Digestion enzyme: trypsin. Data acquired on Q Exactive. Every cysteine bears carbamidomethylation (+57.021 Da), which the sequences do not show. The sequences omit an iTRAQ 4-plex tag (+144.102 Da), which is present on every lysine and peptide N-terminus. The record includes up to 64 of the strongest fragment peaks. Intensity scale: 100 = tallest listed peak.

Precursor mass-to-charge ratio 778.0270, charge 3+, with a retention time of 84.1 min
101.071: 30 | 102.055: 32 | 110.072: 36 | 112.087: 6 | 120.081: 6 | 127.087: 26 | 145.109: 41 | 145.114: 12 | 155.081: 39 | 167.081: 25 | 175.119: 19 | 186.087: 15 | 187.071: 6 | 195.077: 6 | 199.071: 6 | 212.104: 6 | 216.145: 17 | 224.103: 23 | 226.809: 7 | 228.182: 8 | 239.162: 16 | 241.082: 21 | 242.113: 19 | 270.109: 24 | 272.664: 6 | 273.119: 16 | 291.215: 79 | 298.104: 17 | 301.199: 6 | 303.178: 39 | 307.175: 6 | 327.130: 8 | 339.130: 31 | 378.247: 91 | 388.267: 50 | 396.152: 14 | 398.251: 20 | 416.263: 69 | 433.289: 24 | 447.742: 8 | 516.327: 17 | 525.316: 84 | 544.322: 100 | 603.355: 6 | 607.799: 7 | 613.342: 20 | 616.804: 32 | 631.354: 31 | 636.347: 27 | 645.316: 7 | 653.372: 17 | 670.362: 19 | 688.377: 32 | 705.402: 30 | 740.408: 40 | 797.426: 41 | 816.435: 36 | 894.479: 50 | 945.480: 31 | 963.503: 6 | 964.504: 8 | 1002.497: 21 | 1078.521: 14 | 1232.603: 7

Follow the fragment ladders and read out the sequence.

Precursor neutral mass is 2331.059 Da (m/z 778.0270, charge state 3+).

y-ion series, C-terminus onward, starting at 19.018 (water plus a proton):
y1 291.215: +272.197 = K(+144.10)
y2 378.247: +87.032 = S
y3 525.316: +147.069 = F
y4 653.372: +128.056 = Q
y5 740.408: +87.036 = S
y6 797.426: +57.018 = G
y7 894.479: +97.053 = P
Gap between the last y ion and the whole peptide (MH+): 1437.59 = a stretch of undetermined residues

Take a proton (1.007) as the start and read the b series from the N-terminus:
b1 216.145: +215.138 = A with the terminal +144.10
b2 303.178: +87.033 = S
b3 416.263: +113.085 = L/I
b4 544.322: +128.059 = Q
b5 631.354: +87.032 = S
b6 688.377: +57.023 = G
b7 816.435: +128.058 = Q
b8 945.480: +129.045 = E
b9 1002.497: +57.017 = G

b 1002.497 plus y 894.479 differs from the neutral mass plus two protons by 436.10 = a stretch of undetermined residues

Partial sequence: ASLQSGQEG[gap 436.10]PGSQFSK. Each L may be isoleucine.

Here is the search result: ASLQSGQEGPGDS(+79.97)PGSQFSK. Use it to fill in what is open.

- PGDS(+79.97): calculated 436.100, observed 436.10
Calculated mass 2331.062 Da; observed 2331.059 Da.

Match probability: 0.99
Fragment annotation:
544.322 → b4
378.247 → y2
525.316 → y3
291.215 → y1
416.263 → b3
894.479 → y7
388.267 → a3
145.109 → whole tag
797.426 → y6
740.408 → y5
303.178 → b2
155.081 → int GP
816.435 → b7
616.804 → y11-H3PO4++
102.055 → imm(E)
688.377 → b6
631.354 → b5
945.480 → b8
101.071 → imm(Q)
636.347 → y4-NH3
127.087 → int GP-CO
270.109 → int PGD
224.103 → int PGS-H2O
1002.497 → b9
398.251 → b3-H2O
613.342 → b5-H2O
242.113 → int PGS
670.362 → b6-H2O
216.145 → b1
516.327 → a4
653.372 → y4
273.119 → int QSG
186.087 → int GQ
1078.521 → y9-H3PO4
447.742 → y7++
327.130 → int GPGD
964.504 → y8-H3PO4 13C
1232.603 → y11-H3PO4
645.316 → y12-H3PO4++
212.104 → int GPG
120.081 → imm(F)
963.503 → y8-H3PO4
187.071 → int EG
603.355 → a5